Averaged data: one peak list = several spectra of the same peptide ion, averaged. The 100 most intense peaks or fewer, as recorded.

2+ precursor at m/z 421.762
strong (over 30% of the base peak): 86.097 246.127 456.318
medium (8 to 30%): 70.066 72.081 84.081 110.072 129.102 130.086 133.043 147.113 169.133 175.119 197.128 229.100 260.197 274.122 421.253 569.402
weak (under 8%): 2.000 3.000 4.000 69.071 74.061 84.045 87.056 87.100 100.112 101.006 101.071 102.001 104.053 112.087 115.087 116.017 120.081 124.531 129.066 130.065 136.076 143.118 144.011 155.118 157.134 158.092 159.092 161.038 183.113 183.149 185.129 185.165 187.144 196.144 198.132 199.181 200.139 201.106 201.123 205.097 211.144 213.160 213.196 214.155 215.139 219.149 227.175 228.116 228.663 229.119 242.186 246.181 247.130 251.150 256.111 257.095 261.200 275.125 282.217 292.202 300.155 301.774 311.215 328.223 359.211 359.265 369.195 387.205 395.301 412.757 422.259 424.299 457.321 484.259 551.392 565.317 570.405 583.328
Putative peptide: C(+57.02)IIPVIK
Reliability: firm, 99%
PTMs: carbamidomethylation on C1; Monoisotopic mass: 841.5095 Da; Explained intensity: 72%; Bond coverage: 5 of 6; Protein: D-erythrose-4-phosphate dehydrogenase (epd, P0A9B6); Residues whose order the peaks leave open: C1-I2
Matched peaks: y1 +K = 147.113, y2 +I = 260.197, y3 +V = 359.265, y4 +P = 456.318, y4(2+) = 228.663, y5 +I = 569.402, b2 +C(+57.02)I = 274.122, b3 +I = 387.205, b4 +P = 484.259, b5 +V = 583.328, y1-H2O = 129.102, y1-NH3 = 130.086, y2-H2O = 242.186, b2-H2O = 256.111, b3-H2O = 369.195, b5-H2O = 565.317, a1 = 133.043, a2 = 246.127, a3 = 359.211, precursor-H2O(2+) = 412.757, PV-CO internal = 169.133, IP-CO internal = 183.149, VI-CO internal = 185.165, PV internal = 197.128, II-CO internal = 199.181, IP internal = 211.144, VI internal = 213.160, II internal = 227.175, imm. P = 70.066, imm. V = 72.081, imm. K-NH3 = 84.081, imm. L/I = 86.097, imm. L/I 13C = 87.100, PV internal 13C = 198.132, a2 13C = 247.130, y2 13C = 261.200, b2 13C = 275.125, y4 13C = 457.321, y5 13C = 570.405

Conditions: Source organism: Escherichia coli. Precursor fragmentation: HCD.